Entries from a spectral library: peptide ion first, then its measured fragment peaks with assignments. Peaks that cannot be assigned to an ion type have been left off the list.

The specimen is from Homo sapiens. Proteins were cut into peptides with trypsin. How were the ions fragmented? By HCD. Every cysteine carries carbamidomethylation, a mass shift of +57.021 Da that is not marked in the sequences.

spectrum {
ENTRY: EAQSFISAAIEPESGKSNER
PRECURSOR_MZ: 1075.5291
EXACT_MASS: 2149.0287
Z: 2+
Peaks
mass = 101.0721 y = 102 annotation = imm. Q
mass = 120.0816 y = 97 annotation = imm. F
mass = 175.1209 y = 64 annotation = y1
mass = 200.1031 y = 63 annotation = AQ internal
mass = 216.0992 y = 67 annotation = QS internal
mass = 311.1367 y = 104 annotation = b3-18
mass = 329.1480 y = 122 annotation = b3
mass = 398.1690 y = 120 annotation = b4-18
mass = 416.1799 y = 70 annotation = b4
mass = 505.2409 y = 109 annotation = y4
mass = 535.2572 y = 54 annotation = a5
mass = 545.2390 y = 186 annotation = b5-18
mass = 563.2491 y = 151 annotation = b5
mass = 658.3229 y = 89 annotation = b6-18
mass = 676.3354 y = 167 annotation = b6
mass = 690.3506 y = 63 annotation = y6
mass = 737.8661 y = 49 annotation = y14^2
mass = 745.3550 y = 46 annotation = b7-18
mass = 763.3683 y = 56 annotation = b7
mass = 777.3873 y = 154 annotation = y7
mass = 794.4036 y = 69 annotation = y15^2
mass = 816.3924 y = 92 annotation = b8-18
mass = 834.3994 y = 74 annotation = b8
mass = 867.9416 y = 46 annotation = y16^2
mass = 887.4276 y = 99 annotation = b9-18
mass = 905.4425 y = 164 annotation = b9
mass = 911.4542 y = 46 annotation = y17^2
mass = 1000.5204 y = 49 annotation = b10-18
mass = 1003.4866 y = 1000 annotation = y9
mass = 1066.5211 y = 164 annotation = precursor-18^2
mass = 1067.0247 y = 332 annotation = precursor-17^2
mass = 1132.5299 y = 525 annotation = y10
mass = 1245.6166 y = 365 annotation = y11
mass = 1316.6536 y = 399 annotation = y12
mass = 1387.6893 y = 226 annotation = y13
mass = 1474.7223 y = 610 annotation = y14
mass = 1587.8114 y = 237 annotation = y15
}
P(correct): 99%